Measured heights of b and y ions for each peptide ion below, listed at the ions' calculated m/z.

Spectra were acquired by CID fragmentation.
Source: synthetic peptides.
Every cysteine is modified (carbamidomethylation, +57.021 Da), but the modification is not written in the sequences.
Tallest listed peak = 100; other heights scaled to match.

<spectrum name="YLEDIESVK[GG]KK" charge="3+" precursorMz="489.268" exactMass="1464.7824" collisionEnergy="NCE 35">
<productMz>277.155 352.227 416.748 473.290 521.224 530.803 595.325 596.298 651.867</productMz>
<h>12 3 1 8 1 10 100 52 15</h>
<annotation>"b2" "y5++" "y6++" "y7++" "b4" "y8++" "y9++" "b9++" "y10++"</annotation>
</spectrum>

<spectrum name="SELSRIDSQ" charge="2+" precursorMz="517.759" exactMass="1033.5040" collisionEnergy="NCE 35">
<productMz>147.076 217.082 234.108 330.166 349.135 401.209 409.722 417.198 444.725 462.219 474.243 573.299 618.321 686.383 705.353 801.410 818.437 888.442</productMz>
<h>4 65 31 19 15 13 52 9 6 15 4 26 17 43 67 65 100 41</h>
<annotation>"y1" "b2" "y2" "b3" "y3" "b7++" "y7++" "b4" "b8++" "y4" "y8++" "b5" "y5" "b6" "y6" "b7" "y7" "b8"</annotation>
</spectrum>

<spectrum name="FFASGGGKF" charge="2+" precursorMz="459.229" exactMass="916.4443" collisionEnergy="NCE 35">
<productMz>166.086 294.181 295.144 351.203 366.181 376.690 408.224 453.213 465.246 510.235 552.278 623.315 624.278 752.373 770.383</productMz>
<h>6 2 44 1 14 4 6 3 7 2 25 100 29 14 4</h>
<annotation>"y1" "y2" "b2" "y3" "b3" "b8++" "y4" "b4" "y5" "b5" "y6" "y7" "b7" "b8" "y8"</annotation>
</spectrum>

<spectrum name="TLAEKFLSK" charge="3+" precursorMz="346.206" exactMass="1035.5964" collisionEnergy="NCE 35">
<productMz>215.139 247.652 376.221 411.740 468.282</productMz>
<h>12 1 1 100 9</h>
<annotation>"b2" "y4++" "y6++" "y7++" "y8++"</annotation>
</spectrum>

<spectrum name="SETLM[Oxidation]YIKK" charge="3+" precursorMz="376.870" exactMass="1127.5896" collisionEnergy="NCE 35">
<productMz>217.082 349.699 406.241 456.765 491.749 521.286</productMz>
<h>15 3 4 100 2 2</h>
<annotation>"b2" "y5++" "y6++" "y7++" "b8++" "y8++"</annotation>
</spectrum>